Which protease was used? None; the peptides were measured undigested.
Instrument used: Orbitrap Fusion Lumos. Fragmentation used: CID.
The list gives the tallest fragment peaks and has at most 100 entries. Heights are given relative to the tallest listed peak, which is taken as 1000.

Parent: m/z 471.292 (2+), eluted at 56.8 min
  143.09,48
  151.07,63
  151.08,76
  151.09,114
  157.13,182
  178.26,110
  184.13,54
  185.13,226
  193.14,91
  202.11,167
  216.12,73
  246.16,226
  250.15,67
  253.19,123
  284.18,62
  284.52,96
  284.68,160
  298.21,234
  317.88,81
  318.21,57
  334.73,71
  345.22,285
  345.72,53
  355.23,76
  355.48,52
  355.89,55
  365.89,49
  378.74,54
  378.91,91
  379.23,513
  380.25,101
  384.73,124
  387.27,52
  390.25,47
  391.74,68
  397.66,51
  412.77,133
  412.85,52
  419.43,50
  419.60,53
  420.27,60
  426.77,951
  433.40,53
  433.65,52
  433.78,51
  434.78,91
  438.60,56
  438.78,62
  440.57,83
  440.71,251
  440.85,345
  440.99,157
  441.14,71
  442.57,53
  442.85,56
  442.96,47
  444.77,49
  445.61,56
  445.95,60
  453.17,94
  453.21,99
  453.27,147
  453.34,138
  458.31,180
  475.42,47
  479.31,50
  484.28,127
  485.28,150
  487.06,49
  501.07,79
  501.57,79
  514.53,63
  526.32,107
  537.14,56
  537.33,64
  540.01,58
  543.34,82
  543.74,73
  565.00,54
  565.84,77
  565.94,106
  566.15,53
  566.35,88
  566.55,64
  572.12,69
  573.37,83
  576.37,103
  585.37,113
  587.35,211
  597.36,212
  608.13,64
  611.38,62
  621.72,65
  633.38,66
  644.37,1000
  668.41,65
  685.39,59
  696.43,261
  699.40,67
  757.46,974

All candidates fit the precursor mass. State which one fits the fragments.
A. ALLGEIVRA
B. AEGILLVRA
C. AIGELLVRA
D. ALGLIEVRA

(A)
Matched b and y ions by option: 14 for A, 7 for B, 10 for C and 10 for D.

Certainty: 0.99
Labelled peaks: {"644.37": "y6", "757.46": "y7", "426.77": "b8++", "379.23": "y7++", "345.22": "y3", "696.43": "b7", "298.21": "b3", "246.16": "y2", "185.13": "b2", "597.36": "b6", "587.35": "y5", "157.13": "a2", "458.31": "y4", "484.28": "b5", "355.23": "b4"}